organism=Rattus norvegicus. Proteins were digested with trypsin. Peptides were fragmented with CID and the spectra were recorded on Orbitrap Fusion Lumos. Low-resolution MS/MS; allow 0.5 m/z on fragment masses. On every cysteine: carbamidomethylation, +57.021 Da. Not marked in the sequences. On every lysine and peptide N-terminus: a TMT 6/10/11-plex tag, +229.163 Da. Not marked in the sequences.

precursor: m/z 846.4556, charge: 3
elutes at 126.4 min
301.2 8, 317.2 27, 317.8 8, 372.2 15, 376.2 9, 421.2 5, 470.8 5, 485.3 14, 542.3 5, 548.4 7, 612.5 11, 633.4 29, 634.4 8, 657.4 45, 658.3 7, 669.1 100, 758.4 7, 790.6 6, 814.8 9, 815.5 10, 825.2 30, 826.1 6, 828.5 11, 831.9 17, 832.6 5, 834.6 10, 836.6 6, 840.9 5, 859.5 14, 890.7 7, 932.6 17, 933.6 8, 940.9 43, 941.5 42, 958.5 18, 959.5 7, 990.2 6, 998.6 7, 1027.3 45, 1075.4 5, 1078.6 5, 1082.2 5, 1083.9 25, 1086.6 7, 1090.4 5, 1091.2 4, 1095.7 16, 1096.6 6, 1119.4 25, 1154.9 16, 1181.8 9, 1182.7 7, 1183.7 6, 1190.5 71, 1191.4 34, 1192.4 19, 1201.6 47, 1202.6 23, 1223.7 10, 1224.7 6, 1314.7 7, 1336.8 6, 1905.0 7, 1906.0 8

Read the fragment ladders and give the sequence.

Precursor at m/z 846.4556 and 3+, hence neutral mass 2536.345 Da.

With water plus a proton (19.018) as the starting point, the y ladder from the C-terminus reads:
y1 376.2: +357.2 = K(+229.16)
y3 633.4: +257.2 = a gap consistent with A + W, or C(+57.02) + P, or E + Q, or R + T
y(n) 932.6: +299.2 = a gap consistent with L/I + W
y(n) 1095.7: +163.1 = Y
y(n) 1223.7: +128.0 = Q
y(n) 1336.8: +113.1 = L/I
Last y ion to whole peptide (MH+): 1200.6 = a gap that this step does not resolve

b-ion series, N-terminus onward, starting at 1.007 (a proton):
b1 301.2: +300.2 = A with the terminal +229.16
b2 372.2: +71.0 = A
b3 485.3: +113.1 = L/I
b4 542.3: +57.0 = G
b5 657.4: +115.1 = D
b6 758.4: +101.0 = T
b7 859.5: +101.1 = T
b8 958.5: +99.0 = V
b9 1086.6: +128.1 = Q
b10 1201.6: +115.0 = D
b11 1314.7: +113.1 = L/I
b(n) 1905.0: +590.3 = a gap that this step does not resolve
Step from the final b ion to the whole peptide (MH+ - H2O): 614.3 = a gap that this step does not resolve

Reading, N- to C-terminus: AALGDTTVQDLQY[gap 299.2][gap 257.2]K (unresolved stretches are given as masses). L stands for leucine or isoleucine, which have the same mass.

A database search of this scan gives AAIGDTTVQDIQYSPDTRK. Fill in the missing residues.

299.2: SPD, 299.112 by calculation
257.2: TR, 257.149 by calculation
The whole peptide comes to 2536.354 Da, against 2536.345 measured.

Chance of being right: 99%
Ions assigned:
- 301.2: b1+
- 317.2: y3++
- 372.2: b2+
- 376.2: y1+
- 485.3: b3+
- 542.3: b4+
- 548.4: y7++
- 612.5: y8++
- 633.4: y3+
- 634.4: y3+ M+1
- 657.4: b5+
- 658.3: b5+ M+1
- 669.1: y9++
- 758.4: b6+
- 790.6: y11++
- 828.5: y5-NH3+
- 859.5: b7+
- 890.7: y13++
- 932.6: y6+
- 933.6: y6+ M+1
- 940.9: y14++
- 958.5: b8+
- 959.5: b8+ M+1
- 998.6: y15++
- 1027.3: y16++
- 1078.6: y7-NH3+
- 1083.9: y17++
- 1086.6: b9+
- 1095.7: y7+
- 1096.6: y7+ M+1
- 1119.4: y18++
- 1201.6: b10+
- 1202.6: b10+ M+1
- 1223.7: y8+
- 1224.7: y8+ M+1
- 1314.7: b11+
- 1336.8: y9+
- 1905.0: b16+
- 1906.0: b16+ M+1